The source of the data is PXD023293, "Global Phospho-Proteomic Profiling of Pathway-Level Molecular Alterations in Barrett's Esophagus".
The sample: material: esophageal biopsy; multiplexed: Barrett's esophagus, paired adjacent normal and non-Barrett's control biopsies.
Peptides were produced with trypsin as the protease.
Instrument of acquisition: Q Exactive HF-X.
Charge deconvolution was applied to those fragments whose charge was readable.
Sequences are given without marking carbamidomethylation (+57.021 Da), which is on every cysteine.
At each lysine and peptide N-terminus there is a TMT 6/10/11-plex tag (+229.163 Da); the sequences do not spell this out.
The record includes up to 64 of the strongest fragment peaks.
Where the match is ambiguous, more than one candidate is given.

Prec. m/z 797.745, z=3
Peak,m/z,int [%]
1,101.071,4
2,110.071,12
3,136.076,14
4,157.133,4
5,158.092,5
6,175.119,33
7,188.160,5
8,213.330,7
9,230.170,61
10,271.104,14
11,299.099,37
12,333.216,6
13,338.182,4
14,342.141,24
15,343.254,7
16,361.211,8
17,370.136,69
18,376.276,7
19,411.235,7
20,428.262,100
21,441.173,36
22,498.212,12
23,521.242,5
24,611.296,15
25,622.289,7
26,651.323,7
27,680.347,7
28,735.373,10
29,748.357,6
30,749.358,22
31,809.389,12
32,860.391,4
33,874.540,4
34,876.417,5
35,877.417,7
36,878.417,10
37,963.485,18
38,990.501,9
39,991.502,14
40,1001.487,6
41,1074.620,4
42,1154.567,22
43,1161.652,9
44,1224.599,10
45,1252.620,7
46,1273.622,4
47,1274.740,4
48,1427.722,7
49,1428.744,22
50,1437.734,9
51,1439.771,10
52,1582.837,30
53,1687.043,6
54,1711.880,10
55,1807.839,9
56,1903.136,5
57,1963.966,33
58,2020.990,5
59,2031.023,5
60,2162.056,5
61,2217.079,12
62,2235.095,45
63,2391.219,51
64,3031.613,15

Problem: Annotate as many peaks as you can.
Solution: y4 = 428.262; intact tag = 230.170; parent = 2391.219; y1 = 175.119; b12 = 1963.966; b9 = 1582.837; y10 = 1428.744; b6 = 963.485; Imm-H = 110.071; y7 = 809.389; b10 = 1711.880; b4 = 735.373; b1 = 361.211; y6 = 680.347; b3 = 622.289; y4-17 = 411.235; a1 = 333.216; b2 = 521.242; b13 = 2020.990; y15 = 2031.023; y1-17 = 158.092

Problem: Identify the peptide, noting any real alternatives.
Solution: MCTLIDKFDEHDGPVR
Estimated confidence: 99%

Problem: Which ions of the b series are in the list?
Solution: b1, b2, b3, b4, b6, b9, b10, b12 and b13.

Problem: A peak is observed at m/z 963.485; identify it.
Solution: At m/z 963.485 the ion is b6, which denotes the first 6 residues (MCTLID), charge 1+.

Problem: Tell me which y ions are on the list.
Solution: y1, y4, y6, y7, y10 and y15.

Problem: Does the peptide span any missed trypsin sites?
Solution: The count is 1, after K7.